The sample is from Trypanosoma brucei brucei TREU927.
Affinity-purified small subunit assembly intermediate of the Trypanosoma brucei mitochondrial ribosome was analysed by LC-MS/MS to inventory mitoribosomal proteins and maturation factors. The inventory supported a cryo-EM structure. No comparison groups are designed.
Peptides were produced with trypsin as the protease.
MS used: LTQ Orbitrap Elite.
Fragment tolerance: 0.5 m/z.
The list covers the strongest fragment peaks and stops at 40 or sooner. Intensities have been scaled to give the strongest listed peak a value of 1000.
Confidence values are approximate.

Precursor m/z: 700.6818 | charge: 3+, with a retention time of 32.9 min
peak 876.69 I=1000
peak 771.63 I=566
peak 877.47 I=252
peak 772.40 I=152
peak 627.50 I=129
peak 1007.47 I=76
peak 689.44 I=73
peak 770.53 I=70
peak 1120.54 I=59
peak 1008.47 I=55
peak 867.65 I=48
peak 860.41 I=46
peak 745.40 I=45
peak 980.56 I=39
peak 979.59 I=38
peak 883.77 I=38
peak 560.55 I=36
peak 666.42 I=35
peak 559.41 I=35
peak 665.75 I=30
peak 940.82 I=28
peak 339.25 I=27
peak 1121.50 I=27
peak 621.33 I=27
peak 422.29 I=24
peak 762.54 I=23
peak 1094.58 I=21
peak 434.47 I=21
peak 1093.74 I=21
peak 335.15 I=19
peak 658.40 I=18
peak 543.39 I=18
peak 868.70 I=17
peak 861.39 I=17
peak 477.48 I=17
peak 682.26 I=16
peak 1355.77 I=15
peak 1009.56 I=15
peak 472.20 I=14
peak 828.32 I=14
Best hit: GYKPIPNPILFDSDAHC(+57.02)R
How sure: very high
Elemental formula: C94H142N26O27S
Monoisotopic mass: 2099.0258 Da
Bond coverage: 10 of 17
Fragment matches: 434.47 (b_8++) | 559.41 (b_5) | 627.50 (y_16+++) | 665.75 (y_11++) | 745.40 (y_6) | 762.54 (y_13-H2O++) | 770.53 (b_7) | 771.63 (y_13++) | 860.41 (y_7) | 861.39 (y_7 isotope) | 876.69 (y_15++) | 883.77 (b_16++) | 940.82 (y_16++) | 980.56 (b_9) | 1007.47 (y_8) | 1008.47 (y_8 isotope) | 1093.74 (b_10) | 1120.54 (y_9) | 1121.50 (y_9 isotope) | 1355.77 (b_12)